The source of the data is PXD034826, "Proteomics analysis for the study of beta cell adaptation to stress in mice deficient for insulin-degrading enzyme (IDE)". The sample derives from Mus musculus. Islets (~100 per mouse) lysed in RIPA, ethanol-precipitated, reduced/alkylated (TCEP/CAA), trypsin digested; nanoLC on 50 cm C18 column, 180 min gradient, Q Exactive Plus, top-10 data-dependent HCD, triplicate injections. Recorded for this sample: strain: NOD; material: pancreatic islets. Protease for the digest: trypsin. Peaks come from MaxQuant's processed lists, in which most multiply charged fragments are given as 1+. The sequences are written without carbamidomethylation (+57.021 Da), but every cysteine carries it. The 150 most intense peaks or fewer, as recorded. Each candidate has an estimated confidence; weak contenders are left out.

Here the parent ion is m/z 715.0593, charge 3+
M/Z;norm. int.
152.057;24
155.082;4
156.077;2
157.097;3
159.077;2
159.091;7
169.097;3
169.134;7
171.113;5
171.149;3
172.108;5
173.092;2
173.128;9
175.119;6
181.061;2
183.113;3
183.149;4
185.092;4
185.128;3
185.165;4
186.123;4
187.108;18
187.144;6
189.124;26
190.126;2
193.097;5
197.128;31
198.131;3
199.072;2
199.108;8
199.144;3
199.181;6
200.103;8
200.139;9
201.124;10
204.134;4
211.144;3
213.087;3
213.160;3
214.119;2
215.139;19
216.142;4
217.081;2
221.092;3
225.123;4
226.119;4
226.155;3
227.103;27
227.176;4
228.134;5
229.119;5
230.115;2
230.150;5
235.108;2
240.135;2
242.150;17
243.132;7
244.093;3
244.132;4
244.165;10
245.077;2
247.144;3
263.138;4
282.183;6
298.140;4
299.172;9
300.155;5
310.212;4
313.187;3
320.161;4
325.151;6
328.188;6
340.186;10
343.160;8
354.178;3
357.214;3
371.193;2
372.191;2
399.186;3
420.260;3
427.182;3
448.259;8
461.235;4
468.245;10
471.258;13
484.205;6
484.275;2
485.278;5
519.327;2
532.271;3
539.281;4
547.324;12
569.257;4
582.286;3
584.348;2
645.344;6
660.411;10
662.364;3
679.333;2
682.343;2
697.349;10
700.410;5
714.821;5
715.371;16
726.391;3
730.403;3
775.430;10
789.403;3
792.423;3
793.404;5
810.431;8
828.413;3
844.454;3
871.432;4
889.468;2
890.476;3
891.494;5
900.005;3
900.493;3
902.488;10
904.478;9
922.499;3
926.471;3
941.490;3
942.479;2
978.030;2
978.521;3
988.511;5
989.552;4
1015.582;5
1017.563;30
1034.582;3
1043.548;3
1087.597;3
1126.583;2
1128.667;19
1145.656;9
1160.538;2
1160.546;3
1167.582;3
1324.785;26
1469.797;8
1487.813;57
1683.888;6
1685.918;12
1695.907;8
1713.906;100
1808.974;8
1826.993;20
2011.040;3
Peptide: KYGVVLDEIKPSSAPELQAV (98%)
Elemental formula: C97H159N23O31 | Precursor error: -0.5 ppm | Protein match: Coatomer subunit epsilon (Cope, O89079) | Protein's organism: Mus musculus
What each peak is:
m/z 171.113: y2-H2O
m/z 189.124: y2
m/z 190.126: y2 13C
m/z 298.140: int APE
m/z 299.172: y3-H2O
m/z 300.155: y3-NH3
m/z 313.187: int KPS
m/z 320.161: int YGV
m/z 328.188: int VLD
m/z 340.186: int PEL
m/z 343.160: int PSSA
m/z 371.193: int ELQ
m/z 420.260: a4
m/z 448.259: b4
m/z 468.245: int PELQ
m/z 519.327: a5
m/z 539.281: int PELQA
m/z 547.324: b5
m/z 569.257: int PSSAPE
m/z 660.411: b6
m/z 775.430: b7
m/z 904.478: b8
m/z 978.030: b18(2+)
m/z 1017.563: b9
m/z 1145.656: b10
m/z 1469.797: b14-H2O
m/z 1487.813: b14
m/z 1685.918: a16
m/z 1695.907: y16
m/z 1713.906: b16
m/z 1808.974: b17-H2O
m/z 1826.993: b17